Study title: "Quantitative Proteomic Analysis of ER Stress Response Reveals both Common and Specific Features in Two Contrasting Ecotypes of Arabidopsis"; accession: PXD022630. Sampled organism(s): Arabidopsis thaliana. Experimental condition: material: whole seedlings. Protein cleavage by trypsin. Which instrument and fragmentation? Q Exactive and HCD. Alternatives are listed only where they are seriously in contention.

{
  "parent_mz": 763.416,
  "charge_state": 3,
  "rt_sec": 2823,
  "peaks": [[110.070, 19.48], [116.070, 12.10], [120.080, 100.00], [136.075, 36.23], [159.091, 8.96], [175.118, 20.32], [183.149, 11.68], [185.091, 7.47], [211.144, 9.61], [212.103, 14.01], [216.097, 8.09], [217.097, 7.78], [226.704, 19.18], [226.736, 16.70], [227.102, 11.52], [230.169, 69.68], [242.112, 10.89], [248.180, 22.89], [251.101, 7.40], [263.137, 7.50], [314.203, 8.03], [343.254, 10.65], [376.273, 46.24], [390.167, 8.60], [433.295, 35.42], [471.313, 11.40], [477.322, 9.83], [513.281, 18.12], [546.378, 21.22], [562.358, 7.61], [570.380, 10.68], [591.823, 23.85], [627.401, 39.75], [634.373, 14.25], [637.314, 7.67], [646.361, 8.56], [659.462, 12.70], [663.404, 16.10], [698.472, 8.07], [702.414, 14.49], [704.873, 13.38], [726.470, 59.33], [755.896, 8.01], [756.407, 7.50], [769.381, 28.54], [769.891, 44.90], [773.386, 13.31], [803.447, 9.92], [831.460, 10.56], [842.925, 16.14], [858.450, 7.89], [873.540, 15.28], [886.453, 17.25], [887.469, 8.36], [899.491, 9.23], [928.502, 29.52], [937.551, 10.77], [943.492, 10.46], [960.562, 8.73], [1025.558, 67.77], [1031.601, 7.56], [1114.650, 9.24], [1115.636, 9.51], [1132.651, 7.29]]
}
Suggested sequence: (tmt)-IQVGVFSATMPPEALEITR (prob. 0.99)
Elemental formula: C100[13C]4H171N24[15N]O30S
Calculated mass: 2287.2449 Da
Matched intensity: 46%
Bond coverage: 14 of 18
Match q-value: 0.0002
Residues whose order the peaks leave open: A14-T18
Labelled peaks:
175.118 y1
702.414 y6
831.460 y7
928.502 y8
1025.558 y9
513.281 y9++
343.254 b1
471.313 b2
570.380 b3
627.401 b4
726.470 b5
873.540 b6
960.562 b7
1031.601 b8
1132.651 b9
773.386 y14-NH3++
1114.650 b9-H2O
1115.636 b9-NH3
698.472 a5
637.314 int(PPEALE)
120.080 imm F
230.169 whole tag